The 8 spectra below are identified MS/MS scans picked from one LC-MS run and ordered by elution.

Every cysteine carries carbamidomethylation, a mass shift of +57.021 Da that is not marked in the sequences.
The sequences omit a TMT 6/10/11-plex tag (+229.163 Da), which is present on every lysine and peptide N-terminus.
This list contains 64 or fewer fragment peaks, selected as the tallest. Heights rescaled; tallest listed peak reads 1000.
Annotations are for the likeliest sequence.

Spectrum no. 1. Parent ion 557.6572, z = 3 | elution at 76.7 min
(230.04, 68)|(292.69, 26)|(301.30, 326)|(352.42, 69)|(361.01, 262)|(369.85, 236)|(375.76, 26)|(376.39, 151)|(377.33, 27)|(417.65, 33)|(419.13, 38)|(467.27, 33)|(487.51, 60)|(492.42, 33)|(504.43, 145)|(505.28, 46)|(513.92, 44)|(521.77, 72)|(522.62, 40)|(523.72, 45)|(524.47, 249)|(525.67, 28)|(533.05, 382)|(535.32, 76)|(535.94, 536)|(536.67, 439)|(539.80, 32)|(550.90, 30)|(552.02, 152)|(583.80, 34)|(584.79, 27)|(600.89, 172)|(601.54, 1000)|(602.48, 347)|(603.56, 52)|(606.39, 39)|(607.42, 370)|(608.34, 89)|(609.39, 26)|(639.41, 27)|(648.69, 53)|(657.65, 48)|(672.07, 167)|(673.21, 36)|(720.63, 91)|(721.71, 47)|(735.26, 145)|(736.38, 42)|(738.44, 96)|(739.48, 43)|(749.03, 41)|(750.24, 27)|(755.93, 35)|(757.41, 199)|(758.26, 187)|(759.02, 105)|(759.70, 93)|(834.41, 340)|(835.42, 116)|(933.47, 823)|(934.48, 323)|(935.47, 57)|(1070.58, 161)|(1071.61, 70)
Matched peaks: [(376.39, "y1 +K"), (504.43, "y2 +Q"), (601.54, "y3 +P"), (738.44, "y4 +H"), (369.85, "y4²⁺"), (533.05, "y7²⁺ +QVV"), (672.07, "y9²⁺ +YD"), (492.42, "b2 +VY"), (607.42, "b3 +D"), (735.26, "b4 +Q"), (834.41, "b5 +V"), (933.47, "b6 +V"), (467.27, "b6²⁺"), (1070.58, "b7 +H"), (535.94, "b7²⁺"), (301.30, "a1"), (552.02, "p-H2O³⁺"), (377.33, "y1 iso1"), (505.28, "y2 iso1"), (602.48, "y3 iso1"), (608.34, "b3 iso1"), (736.38, "b4 iso1"), (739.48, "y4 iso1"), (835.42, "b5 iso1"), (934.48, "b6 iso1"), (1071.61, "b7 iso1")]
Possible peptides: {"VYDQVVHPQK": "99%"}
Cleavages seen: 9 of 9
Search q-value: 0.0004
Precursor neutral mass: 1669.950 Da

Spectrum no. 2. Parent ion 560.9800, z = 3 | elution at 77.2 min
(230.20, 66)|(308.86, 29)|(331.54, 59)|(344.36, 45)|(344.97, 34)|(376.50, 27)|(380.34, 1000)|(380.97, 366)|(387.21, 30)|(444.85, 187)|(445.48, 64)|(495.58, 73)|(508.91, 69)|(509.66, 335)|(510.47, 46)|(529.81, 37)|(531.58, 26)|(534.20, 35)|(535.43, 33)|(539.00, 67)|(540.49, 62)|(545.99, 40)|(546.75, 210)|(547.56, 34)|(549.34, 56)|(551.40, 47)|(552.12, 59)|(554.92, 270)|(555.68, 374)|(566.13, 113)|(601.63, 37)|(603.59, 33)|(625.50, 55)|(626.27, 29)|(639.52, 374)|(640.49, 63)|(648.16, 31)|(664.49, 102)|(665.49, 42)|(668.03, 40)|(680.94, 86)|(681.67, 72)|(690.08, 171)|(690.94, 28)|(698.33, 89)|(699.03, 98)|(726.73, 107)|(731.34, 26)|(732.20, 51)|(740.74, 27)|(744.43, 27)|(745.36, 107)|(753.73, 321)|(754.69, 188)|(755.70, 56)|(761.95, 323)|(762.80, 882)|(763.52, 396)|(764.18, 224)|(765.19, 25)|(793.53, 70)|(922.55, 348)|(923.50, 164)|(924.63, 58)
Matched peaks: [(551.40, "y4"), (664.49, "y5 +L"), (793.53, "y6 +E"), (922.55, "y7 +E"), (698.33, "y9²⁺ +KD"), (380.34, "b3²⁺ +GKD"), (444.85, "b4²⁺ +E"), (509.66, "b5²⁺ +E"), (566.13, "b6²⁺ +L"), (639.52, "b7²⁺ +F"), (690.08, "b8²⁺ +T"), (753.73, "b9²⁺ +Q"), (387.21, "y3-NH3"), (680.94, "b8-H2O²⁺"), (745.36, "b9-NH3²⁺ or b9-H2O²⁺"), (665.49, "y5 iso1"), (923.50, "y7 iso1")]
Possible peptides: {"GKDEELFTQR": "99%"}
Cleavages seen: 8 of 9
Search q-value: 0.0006
Precursor neutral mass: 1679.918 Da

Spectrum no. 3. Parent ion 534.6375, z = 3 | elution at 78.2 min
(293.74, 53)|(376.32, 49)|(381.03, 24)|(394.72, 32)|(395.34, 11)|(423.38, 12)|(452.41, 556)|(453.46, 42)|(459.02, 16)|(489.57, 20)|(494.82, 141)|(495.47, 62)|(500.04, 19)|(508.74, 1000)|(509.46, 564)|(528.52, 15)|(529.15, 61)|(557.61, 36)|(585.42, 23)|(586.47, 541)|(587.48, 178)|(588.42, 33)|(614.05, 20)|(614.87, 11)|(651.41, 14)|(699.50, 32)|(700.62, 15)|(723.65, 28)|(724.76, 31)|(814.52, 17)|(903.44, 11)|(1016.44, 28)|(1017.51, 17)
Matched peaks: [(376.32, "y1 +K"), (586.47, "y3 +PL"), (293.74, "y3²⁺"), (699.50, "y4 +I"), (814.52, "y5 +D"), (394.72, "b5²⁺"), (903.44, "b6 +D"), (452.41, "b6²⁺"), (1016.44, "b7 +I"), (508.74, "b7²⁺"), (614.05, "b9²⁺ +PL"), (587.48, "y3 iso1"), (700.62, "y4 iso1"), (1017.51, "b7 iso1")]
Possible peptides: {"SNYGHDIPLK": "99%"}
Cleavages seen: 4 of 9
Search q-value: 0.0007
Precursor neutral mass: 1600.891 Da

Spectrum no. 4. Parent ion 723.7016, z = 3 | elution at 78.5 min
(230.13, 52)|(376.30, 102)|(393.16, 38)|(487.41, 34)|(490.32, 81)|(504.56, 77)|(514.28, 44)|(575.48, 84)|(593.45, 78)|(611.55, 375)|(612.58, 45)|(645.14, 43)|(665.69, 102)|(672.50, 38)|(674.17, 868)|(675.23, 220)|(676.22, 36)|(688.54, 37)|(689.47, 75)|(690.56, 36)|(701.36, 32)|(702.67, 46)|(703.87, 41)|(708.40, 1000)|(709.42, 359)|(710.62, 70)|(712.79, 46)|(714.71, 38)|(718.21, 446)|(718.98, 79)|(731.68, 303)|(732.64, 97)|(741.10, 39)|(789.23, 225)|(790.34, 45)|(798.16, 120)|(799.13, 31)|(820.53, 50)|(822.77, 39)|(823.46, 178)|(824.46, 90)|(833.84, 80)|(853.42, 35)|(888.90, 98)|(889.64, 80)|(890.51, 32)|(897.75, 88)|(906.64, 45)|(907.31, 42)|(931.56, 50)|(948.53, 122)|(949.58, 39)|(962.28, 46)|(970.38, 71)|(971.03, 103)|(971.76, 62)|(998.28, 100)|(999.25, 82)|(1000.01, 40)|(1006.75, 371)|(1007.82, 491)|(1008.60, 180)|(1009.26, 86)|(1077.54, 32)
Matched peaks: [(376.30, "y1 +K"), (575.48, "y3 +AQ"), (689.47, "y4 +N"), (820.53, "y5 +M"), (948.53, "y6 +Q"), (1077.54, "y7 +E"), (674.17, "y9²⁺ +RI"), (731.68, "y10²⁺ +D"), (853.42, "y12²⁺ +ED"), (593.45, "b3 +YAE"), (708.40, "b4 +D"), (823.46, "b5 +D"), (490.32, "b6²⁺ +R"), (611.55, "b8²⁺ +IE"), (741.10, "b10²⁺ +QM"), (798.16, "b11²⁺ +N"), (833.84, "b12²⁺ +A"), (897.75, "b13²⁺ +Q"), (672.50, "y4-NH3"), (931.56, "y6-NH3"), (789.23, "y11²⁺ or b11-H2O²⁺"), (690.56, "y4 iso1"), (709.42, "b4 iso1"), (824.46, "b5 iso1"), (949.58, "y6 iso1")]
Possible peptides: {"YAEDDRIEQMNAQK": "99%"}
Cleavages seen: 12 of 13
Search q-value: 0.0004
Precursor neutral mass: 2168.083 Da

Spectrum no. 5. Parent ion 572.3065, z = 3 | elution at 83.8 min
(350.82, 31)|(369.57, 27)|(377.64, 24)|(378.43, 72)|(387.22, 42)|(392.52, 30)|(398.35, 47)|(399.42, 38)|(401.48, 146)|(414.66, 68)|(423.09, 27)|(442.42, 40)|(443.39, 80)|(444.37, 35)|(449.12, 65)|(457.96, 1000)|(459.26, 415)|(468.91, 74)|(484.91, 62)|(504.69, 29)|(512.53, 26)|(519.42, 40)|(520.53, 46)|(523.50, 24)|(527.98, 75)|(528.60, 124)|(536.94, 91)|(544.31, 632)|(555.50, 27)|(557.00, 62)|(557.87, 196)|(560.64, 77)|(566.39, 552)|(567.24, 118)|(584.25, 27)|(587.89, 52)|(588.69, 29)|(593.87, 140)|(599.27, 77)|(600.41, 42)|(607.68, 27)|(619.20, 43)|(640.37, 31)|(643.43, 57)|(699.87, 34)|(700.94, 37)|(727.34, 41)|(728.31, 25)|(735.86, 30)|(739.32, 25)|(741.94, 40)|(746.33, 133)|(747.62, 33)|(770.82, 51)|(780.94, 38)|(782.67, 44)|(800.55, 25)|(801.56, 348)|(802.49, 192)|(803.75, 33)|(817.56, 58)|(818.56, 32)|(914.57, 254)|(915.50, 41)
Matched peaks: [(746.33, "y6"), (817.56, "y7 +A"), (914.57, "y8 +P"), (457.96, "y8²⁺"), (536.94, "y10²⁺ +GT"), (643.43, "b4"), (801.56, "b6 +GT"), (401.48, "b6²⁺"), (528.60, "b3 or y10-NH3²⁺"), (566.39, "p-H2O³⁺"), (802.49, "b6 iso1"), (818.56, "y7 iso1"), (915.50, "y8 iso1")]
Possible peptides: {"QGLDGTPAFSLHSR": "99%"}
Cleavages seen: 4 of 13
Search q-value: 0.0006
Precursor neutral mass: 1713.898 Da

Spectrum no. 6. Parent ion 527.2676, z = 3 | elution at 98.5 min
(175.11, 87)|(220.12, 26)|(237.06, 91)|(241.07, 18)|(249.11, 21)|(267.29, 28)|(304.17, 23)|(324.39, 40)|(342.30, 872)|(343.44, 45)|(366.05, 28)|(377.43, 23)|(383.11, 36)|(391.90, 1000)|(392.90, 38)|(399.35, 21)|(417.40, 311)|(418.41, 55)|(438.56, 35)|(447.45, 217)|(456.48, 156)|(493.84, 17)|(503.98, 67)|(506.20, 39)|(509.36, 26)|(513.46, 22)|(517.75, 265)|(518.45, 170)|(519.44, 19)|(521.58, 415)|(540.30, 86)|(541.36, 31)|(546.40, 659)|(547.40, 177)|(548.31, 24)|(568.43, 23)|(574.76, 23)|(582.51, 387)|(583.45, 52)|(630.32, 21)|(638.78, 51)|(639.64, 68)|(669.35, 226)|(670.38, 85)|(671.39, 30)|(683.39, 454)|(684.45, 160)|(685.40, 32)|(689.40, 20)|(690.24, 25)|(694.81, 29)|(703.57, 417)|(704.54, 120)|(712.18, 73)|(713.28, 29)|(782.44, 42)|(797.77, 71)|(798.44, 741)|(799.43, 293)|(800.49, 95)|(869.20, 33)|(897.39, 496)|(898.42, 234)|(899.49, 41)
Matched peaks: [(175.11, "y1 +R"), (304.17, "y2 +E"), (417.40, "y3 +L"), (546.40, "y4 +E"), (683.39, "y5 +H"), (342.30, "y5²⁺"), (782.44, "y6 +V"), (391.90, "y6²⁺"), (456.48, "y7²⁺ +E"), (540.30, "b2 +FY"), (669.35, "b3 +E"), (798.44, "b4 +E"), (897.39, "b5 +V"), (517.75, "b6²⁺ +H"), (582.51, "b7²⁺ +E"), (703.57, "b9²⁺ +LE"), (399.35, "y3-H2O"), (447.45, "y7-H2O²⁺"), (521.58, "p-H2O³⁺"), (418.41, "y3 iso1"), (541.36, "b2 iso1"), (547.40, "y4 iso1"), (670.38, "b3 iso1"), (684.45, "y5 iso1"), (799.43, "b4 iso1"), (898.42, "b5 iso1")]
Possible peptides: {"FYEEVHELER": "99%"}
Cleavages seen: 8 of 9
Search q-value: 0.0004
Precursor neutral mass: 1578.781 Da

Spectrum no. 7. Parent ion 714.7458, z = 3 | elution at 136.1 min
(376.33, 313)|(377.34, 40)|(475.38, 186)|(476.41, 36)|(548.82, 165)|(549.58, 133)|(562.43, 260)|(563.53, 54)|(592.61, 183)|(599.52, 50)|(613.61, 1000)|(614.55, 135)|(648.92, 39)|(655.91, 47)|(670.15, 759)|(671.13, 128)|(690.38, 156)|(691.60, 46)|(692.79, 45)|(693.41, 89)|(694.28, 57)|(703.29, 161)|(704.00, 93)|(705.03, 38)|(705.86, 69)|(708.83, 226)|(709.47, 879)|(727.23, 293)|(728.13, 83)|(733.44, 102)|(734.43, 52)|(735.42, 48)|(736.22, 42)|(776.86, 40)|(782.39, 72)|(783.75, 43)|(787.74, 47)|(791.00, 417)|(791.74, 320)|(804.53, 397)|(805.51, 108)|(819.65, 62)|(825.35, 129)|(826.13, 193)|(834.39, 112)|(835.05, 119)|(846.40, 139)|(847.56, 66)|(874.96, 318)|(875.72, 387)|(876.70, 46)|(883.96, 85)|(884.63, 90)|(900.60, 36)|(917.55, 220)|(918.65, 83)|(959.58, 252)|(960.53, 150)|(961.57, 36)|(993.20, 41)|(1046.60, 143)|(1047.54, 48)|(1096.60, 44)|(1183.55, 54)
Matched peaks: [(376.33, "y1 +K"), (475.38, "y2 +V"), (562.43, "y3 +S"), (690.38, "y4 +Q"), (804.53, "y5 +N"), (917.55, "y6 +I"), (1046.60, "y7 +E"), (1183.55, "y8 +H"), (592.61, "y8²⁺"), (648.92, "y9²⁺ +L"), (819.65, "y12²⁺ +VEL"), (733.44, "b5"), (846.40, "b6 +L"), (959.58, "b7 +L"), (1096.60, "b8 +H"), (548.82, "b8²⁺"), (613.61, "b9²⁺ +E"), (670.15, "b10²⁺ +I"), (727.23, "b11²⁺ +N"), (791.00, "b12²⁺ +Q"), (834.39, "b13²⁺ +S"), (900.60, "y6-NH3"), (883.96, "b14²⁺ or y14²⁺"), (708.83, "p-H2O³⁺"), (476.41, "y2 iso1"), (563.53, "y3 iso1"), (734.43, "b5 iso1"), (805.51, "y5 iso1"), (847.56, "b6 iso1"), (918.65, "y6 iso1"), (960.53, "b7 iso1"), (1047.54, "y7 iso1")]
Possible peptides: {"FGAVELLHEINQSVK": "99%"}
Cleavages seen: 11 of 14
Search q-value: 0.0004
Precursor neutral mass: 2141.216 Da

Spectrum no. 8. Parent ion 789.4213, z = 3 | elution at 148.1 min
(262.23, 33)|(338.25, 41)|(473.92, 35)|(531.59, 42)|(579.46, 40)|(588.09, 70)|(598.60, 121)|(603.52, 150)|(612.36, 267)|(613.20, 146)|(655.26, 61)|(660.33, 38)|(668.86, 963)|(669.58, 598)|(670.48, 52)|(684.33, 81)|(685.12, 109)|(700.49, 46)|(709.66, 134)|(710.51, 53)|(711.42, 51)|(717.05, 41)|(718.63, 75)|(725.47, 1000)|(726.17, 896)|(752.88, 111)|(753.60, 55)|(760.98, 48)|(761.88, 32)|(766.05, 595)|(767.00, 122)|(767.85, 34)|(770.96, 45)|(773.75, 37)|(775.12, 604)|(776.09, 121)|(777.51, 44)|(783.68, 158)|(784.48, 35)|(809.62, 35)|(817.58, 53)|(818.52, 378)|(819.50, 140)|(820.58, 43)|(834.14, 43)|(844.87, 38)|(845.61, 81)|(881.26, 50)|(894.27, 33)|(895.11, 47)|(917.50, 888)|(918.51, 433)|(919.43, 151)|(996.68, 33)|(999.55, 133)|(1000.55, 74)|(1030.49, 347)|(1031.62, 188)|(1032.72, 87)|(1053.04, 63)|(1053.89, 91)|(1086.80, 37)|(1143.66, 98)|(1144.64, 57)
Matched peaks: [(262.23, "y2 +SR"), (579.46, "y5 +MGE"), (917.50, "y9"), (1030.49, "y10 +L"), (1143.66, "y11 +L"), (684.33, "y13²⁺ +SH"), (834.14, "y16²⁺ +ALD"), (700.49, "b4"), (999.55, "b7 +ALD"), (612.36, "b9²⁺ +SH"), (668.86, "b10²⁺ +L"), (725.47, "b11²⁺ +L"), (809.62, "b13²⁺ +PA"), (1053.04, "b18²⁺"), (603.52, "b9-H2O²⁺"), (783.68, "p-H2O³⁺"), (918.51, "y9 iso1"), (1000.55, "b7 iso1"), (1031.62, "y10 iso1"), (1144.64, "y11 iso1")]
Possible peptides: {"DILEALDSHLLPAAVMGESR": "99%"}
Cleavages seen: 8 of 19
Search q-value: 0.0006
Precursor neutral mass: 2365.242 Da

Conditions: The sample derives from Sparus aurata. The peptides come from proteins digested with trypsin. Fragmentation | CID. Fragment m/z values are accurate only to about 0.5.